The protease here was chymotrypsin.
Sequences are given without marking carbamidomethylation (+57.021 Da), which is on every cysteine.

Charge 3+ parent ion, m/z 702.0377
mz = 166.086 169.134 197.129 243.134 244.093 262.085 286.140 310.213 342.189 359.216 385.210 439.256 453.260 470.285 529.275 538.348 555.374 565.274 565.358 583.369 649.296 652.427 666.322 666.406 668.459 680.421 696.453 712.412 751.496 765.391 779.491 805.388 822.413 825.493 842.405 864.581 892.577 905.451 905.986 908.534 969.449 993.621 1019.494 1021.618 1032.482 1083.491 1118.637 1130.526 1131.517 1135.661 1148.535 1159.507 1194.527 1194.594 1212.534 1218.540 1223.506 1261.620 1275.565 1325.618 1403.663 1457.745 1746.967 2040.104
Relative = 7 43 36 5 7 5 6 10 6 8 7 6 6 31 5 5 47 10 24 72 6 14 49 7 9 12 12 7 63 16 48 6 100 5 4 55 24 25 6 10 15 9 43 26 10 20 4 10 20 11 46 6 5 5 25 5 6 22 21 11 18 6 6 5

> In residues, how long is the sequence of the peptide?
Length: 18 residues.

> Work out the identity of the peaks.
166.086 -> y(1) +F, 565.274 -> y(4) +RDQ, 666.322 -> y(5) +T, 765.391 -> y(6) +V, 822.413 -> y(7) +G, 969.449 -> y(8) +M[Oxidation], 1083.491 -> y(9) +N, 1212.534 -> y(10) +E, 1325.618 -> y(11) +I, 342.189 -> b(3) +RGQ, 470.285 -> b(4) +K, 583.369 -> b(5) +I, 680.421 -> b(6) +P, 779.491 -> b(7) +V, 892.577 -> b(8) +I, 1021.618 -> b(9) +E, 1135.661 -> b(10) +N, 905.986 -> b(16) 2+, 649.296 -> y(5)-NH3, 805.388 -> y(7)-NH3, 905.451 -> y(8)-CH4SO, 1019.494 -> y(9)-CH4SO, 1148.535 -> y(10)-CH4SO, 1194.527 -> y(10)-H2O, 1261.620 -> y(11)-CH4SO, 1457.745 -> y(13)-CH4SO, 453.260 -> b(4)-NH3, 565.358 -> b(5)-H2O, 1118.637 -> b(10)-NH3, 1746.967 -> b(16)-CH4SO, 555.374 -> a(5), 652.427 -> a(6), 751.496 -> a(7), 864.581 -> a(8), 993.621 -> a(9), 169.134 -> PV-CO internal, 197.129 -> PV internal, 243.134 -> IE internal, 244.093 -> EN internal, 262.085 -> NM[Oxidation] internal, 310.213 -> IPV internal, 439.256 -> PVIE internal

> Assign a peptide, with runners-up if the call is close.
RGQKIPVIENM[Oxidation]GVTRDQF
Assignment confidence: 99%
Other contenders: n/a

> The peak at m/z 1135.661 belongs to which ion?
m/z 1135.661 is due to b(10), that is, the first 10 residues (RGQKIPVIEN), charge 1+.

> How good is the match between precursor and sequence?
Calc. m/z 702.0371, error +0.8 ppm.

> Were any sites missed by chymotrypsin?
None present.

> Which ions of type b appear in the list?
b3, b4, b5, b6, b7, b8, b9, b10 and b16.